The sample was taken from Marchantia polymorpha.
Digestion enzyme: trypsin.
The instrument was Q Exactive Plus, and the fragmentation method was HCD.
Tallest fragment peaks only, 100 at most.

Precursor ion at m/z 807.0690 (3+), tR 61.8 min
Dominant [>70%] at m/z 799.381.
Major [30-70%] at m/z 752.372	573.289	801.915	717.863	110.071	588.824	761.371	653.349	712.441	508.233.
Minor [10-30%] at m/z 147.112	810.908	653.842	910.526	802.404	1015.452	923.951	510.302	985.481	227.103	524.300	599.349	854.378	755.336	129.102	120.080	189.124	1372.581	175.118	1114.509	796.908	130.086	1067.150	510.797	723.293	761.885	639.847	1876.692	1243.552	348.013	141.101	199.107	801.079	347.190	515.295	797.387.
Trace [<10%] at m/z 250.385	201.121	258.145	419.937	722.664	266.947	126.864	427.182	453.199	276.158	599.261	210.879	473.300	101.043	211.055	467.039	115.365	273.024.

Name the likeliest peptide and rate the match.
SREILLPTHEEESVPEPEAEK (almost certain, 99%)

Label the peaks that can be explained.
y7	799.381
b13-H2O²⁺	752.372
y5	573.289
b14-H2O²⁺	801.915
b12²⁺	717.863
imm(H)	110.071
b10²⁺	588.824
b13²⁺	761.371
b11²⁺	653.349
b6	712.441
y1	147.112
b14²⁺	810.908
b8	910.526
b14-NH3²⁺	802.404
b16²⁺	923.951
y9	985.481
internal-PE	227.103
b9²⁺	524.300
b5	599.349
y15²⁺	854.378
y13²⁺	755.336
y1-H2O	129.102
y10	1114.509
y1-NH3	130.086
internal-PTHEEE	723.293
y11	1243.552
internal-PT	199.107
prec-H2O³⁺	801.079
y3	347.190
b9-H2O²⁺	515.295
y2-H2O	258.145
internal-EPEA	427.182
internal-PEPE	453.199
y2	276.158